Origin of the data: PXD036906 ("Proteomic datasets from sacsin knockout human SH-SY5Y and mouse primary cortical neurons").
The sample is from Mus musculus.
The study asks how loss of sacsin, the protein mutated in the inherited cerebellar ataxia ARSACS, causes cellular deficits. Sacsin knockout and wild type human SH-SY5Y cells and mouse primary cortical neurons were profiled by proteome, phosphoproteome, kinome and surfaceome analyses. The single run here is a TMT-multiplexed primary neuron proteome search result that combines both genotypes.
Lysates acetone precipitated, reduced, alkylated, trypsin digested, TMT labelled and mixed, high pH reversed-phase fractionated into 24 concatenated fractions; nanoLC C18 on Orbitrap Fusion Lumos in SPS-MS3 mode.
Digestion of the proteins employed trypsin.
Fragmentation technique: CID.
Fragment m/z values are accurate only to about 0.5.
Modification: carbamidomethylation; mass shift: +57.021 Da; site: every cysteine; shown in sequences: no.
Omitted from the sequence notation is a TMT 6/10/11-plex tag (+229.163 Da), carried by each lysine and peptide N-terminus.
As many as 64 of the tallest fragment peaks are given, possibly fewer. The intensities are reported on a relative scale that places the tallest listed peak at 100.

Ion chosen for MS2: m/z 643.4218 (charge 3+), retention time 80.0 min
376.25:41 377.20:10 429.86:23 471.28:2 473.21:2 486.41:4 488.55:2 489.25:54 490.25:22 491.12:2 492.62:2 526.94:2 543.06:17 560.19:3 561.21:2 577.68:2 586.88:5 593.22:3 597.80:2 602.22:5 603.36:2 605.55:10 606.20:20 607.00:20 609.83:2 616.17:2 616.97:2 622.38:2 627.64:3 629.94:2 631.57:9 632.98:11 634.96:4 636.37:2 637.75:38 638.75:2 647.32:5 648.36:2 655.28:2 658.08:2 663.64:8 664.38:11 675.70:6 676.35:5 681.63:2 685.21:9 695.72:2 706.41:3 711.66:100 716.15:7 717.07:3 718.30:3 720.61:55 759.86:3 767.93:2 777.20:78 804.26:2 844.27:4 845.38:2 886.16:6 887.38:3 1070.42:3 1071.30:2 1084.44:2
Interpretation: KGVDLLQNLIK - secure
Modified residues: only the fixed ones
Formula: C80[13C]12H161N18[15N]3O22
Calculated monoisotopic mass: 1927.2439 Da
Cleavages seen: 8 of 10
Stretches of unproven order: K1-V3
Ion assignments: y1 376.25, y1 isotope 377.20, b4(2+) 429.86, b5(2+) 486.41, y2 489.25, y2 isotope 490.25, b6(2+) 543.06, y8(2+) 593.22, y3 602.22, y3 isotope 603.36, b7(2+) 607.00, b8(2+) 664.38, b9(2+) 720.61, b10(2+) 777.20, y5 844.27, y5 isotope 845.38